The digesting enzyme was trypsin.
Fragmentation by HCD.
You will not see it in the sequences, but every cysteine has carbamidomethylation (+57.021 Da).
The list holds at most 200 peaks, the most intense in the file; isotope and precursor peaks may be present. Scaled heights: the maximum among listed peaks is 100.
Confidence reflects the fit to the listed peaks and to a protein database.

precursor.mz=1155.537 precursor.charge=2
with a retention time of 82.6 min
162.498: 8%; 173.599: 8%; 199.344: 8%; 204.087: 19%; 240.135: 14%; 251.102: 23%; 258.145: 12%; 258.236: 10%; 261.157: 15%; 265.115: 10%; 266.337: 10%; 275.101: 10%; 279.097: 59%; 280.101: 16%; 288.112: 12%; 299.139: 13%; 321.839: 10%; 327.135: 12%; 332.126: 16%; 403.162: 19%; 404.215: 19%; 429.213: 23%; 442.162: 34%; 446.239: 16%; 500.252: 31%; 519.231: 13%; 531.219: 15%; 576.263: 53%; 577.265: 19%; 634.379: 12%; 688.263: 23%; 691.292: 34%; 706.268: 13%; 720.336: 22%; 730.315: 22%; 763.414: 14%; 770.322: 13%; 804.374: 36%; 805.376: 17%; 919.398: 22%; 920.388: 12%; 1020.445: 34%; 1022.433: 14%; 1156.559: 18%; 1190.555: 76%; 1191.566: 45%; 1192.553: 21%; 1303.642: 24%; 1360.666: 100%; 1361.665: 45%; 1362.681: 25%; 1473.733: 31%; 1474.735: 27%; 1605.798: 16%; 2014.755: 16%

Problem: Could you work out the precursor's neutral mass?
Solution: 2309.059 Da [(m/z − 1.00728) × 2].

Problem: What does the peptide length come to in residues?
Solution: Length: 20 residues.

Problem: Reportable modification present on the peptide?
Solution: None to report.

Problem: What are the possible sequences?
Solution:
1. DYYYTMLGLGLTDLDGDEQK | 90%

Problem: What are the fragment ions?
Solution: 404.215 y3, 576.263 y5, 691.292 y6, 804.374 y7, 919.398 y8, 1020.445 y9, 1190.555 y11, 1303.642 y12, 1360.666 y13, 1473.733 y14, 279.097 b2, 442.162 b3, 706.268 b5, 258.145 y2-NH3, 688.263 b5-H2O, 251.102 a2, 299.139 int(YY-CO), 327.135 int(YY), 280.101 b2 iso1, 577.265 y5 iso1, 805.376 y7 iso1, 1191.566 y11 iso1, 1361.665 y13 iso1, 1474.735 y14 iso1